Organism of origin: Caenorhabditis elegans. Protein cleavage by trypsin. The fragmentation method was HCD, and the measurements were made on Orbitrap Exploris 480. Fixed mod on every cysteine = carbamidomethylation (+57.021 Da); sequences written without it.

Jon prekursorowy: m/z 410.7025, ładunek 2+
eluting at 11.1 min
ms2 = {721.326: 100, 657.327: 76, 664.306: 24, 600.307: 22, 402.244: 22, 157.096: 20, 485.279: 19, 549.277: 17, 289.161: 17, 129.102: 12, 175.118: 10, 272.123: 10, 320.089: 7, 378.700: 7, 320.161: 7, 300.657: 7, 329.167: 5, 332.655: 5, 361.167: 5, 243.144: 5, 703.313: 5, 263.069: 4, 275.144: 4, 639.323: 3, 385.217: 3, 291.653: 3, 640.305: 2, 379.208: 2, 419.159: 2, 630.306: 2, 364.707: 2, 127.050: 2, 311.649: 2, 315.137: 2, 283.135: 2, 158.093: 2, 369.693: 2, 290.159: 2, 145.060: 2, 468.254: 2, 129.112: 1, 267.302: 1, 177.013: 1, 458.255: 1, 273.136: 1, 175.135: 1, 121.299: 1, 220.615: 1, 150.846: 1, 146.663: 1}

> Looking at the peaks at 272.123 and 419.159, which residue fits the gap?
Gap: 147.036 | Match: methionine (M) with oxidation | Residue mass: 147.035

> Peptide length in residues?
7 residues long.

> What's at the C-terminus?
Arginine, R.

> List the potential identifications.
{"VGDM(+15.99)INR": "99%"}

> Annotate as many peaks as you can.
a2 = 129.10, immonium R = 129.11, b2 = 157.10, y1-NH3 = 158.09, y1 = 175.12, y4-CH4SO++ = 243.14, internal-DM(+15.99) = 263.07, b3 = 272.12, y4++ = 275.14, y2 = 289.16, y5-CH4SO++ = 300.66, internal-GDM(+15.99) = 320.09, y6-CH4SO++ = 329.17, y5++ = 332.66, y6++ = 361.17, precursor-CH4SO++ = 378.70, y3-NH3 = 385.22, y3 = 402.24, b4 = 419.16, y4-CH4SO = 485.28, y4 = 549.28, y5-CH4SO = 600.31, y6-CH4SO = 657.33, y5 = 664.31, y6-H2O = 703.31, y6 = 721.33